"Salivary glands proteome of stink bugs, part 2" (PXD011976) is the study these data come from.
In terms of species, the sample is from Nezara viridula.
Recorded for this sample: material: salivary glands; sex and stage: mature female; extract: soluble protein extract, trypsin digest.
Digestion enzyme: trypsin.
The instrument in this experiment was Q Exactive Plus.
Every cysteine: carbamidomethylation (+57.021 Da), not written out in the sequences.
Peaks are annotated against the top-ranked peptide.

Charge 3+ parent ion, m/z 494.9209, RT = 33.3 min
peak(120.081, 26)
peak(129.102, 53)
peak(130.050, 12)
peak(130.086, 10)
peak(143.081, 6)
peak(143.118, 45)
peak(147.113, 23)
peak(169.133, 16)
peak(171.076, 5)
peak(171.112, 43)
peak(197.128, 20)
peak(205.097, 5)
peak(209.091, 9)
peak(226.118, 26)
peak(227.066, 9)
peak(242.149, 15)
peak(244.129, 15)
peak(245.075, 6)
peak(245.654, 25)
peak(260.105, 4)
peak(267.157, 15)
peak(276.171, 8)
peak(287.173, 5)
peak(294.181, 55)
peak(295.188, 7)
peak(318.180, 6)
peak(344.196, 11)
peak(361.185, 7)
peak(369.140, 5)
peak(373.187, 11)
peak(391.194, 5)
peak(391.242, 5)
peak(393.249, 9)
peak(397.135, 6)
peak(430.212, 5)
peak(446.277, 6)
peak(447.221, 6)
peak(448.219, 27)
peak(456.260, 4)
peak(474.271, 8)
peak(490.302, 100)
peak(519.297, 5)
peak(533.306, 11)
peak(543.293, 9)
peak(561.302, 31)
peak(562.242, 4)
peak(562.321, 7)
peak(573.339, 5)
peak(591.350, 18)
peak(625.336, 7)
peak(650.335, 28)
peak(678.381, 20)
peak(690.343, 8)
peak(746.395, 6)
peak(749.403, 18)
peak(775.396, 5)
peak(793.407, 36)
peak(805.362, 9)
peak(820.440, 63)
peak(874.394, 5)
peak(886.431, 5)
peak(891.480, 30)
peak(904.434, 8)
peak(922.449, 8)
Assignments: 147.113 is y1 +K, 294.181 is y2 +F, 393.249 is y3 +V, 197.128 is y3++, 490.302 is y4 +P, 245.654 is y4++, 591.350 is y5 +T, 678.381 is y6 +S, 793.407 is y7 +D, 922.449 is y8 +E, 244.129 is b2 +DK, 391.194 is b3 +F, 448.219 is b4 +G, 561.302 is b5 +I, 690.343 is b6 +E, 129.102 is y1-H2O, 130.086 is y1-NH3, 276.171 is y2-H2O, 573.339 is y5-H2O, 287.173 is y5-H2O++, 775.396 is y7-H2O, 904.434 is y8-H2O, 226.118 is b2-H2O, 373.187 is b3-H2O, 430.212 is b4-H2O, 543.293 is b5-H2O, 874.394 is b8-H2O, 533.306 is a5, 205.097 is int. FG, 227.066 is int. ED-H2O, 245.075 is int. ED, 318.180 is int. FGI, 344.196 is int. PVF, 446.277 is int. KFGI, 447.221 is int. FGIE, 120.081 is imm. F
Suggested sequence: DKFGIEDSTPVFK (very strong)
Formula: C68H103N15O22 | Precursor mass error: +0.4 ppm | Explained intensity: 62% | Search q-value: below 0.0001 | Taxon: Nezara viridula | Order not shown by the fragments: D1-K2
Apparently also in the isolation window: VAAVMQLMK [z=2] - 171.112 is b2, 242.149 is b3, 519.297 is y4, 650.335 is y5, 749.403 is y6, 820.440 is y7, 891.480 is y8